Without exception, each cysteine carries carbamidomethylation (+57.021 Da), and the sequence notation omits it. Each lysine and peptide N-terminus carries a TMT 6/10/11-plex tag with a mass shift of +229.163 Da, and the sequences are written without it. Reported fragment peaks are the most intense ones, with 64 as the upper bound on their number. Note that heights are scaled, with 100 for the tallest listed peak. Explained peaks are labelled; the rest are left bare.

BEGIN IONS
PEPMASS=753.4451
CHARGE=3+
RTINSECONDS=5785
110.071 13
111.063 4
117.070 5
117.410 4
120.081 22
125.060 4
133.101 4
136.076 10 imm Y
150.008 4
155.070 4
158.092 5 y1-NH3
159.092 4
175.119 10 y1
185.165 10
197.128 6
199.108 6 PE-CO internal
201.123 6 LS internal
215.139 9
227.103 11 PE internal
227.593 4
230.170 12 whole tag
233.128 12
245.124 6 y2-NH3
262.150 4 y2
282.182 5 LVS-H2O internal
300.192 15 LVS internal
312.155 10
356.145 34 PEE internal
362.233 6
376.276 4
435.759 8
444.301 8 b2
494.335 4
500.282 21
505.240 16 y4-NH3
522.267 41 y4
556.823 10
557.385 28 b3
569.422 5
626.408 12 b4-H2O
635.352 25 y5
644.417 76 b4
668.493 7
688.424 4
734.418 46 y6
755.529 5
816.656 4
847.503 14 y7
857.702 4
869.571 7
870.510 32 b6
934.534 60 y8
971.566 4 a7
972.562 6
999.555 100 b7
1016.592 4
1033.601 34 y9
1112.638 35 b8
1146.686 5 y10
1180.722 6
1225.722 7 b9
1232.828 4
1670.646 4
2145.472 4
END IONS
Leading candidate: TLLSPEEILVSIVIPYSR
Estimated confidence: 0.99
Mods: only the fixed ones
Elemental formula: C102[13C]4H177N22[15N]O30
Monoisotopic mass: 2257.3136 Da
Error: -0.1 ppm
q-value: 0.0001
From protein: Xanthine dehydrogenase/oxidase (Xdh, Q00519)
Protein positions: 398-415
Organism: Mus musculus
Measured neutral mass: 2257.313 Da

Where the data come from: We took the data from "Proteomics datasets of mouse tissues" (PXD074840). This sample is of Mus musculus origin. The sample: strain: C57BL/6N; sex: male and female mixed in TMT set. Protease: trypsin. Fragmentation: HCD; instrument: Orbitrap Exploris 240.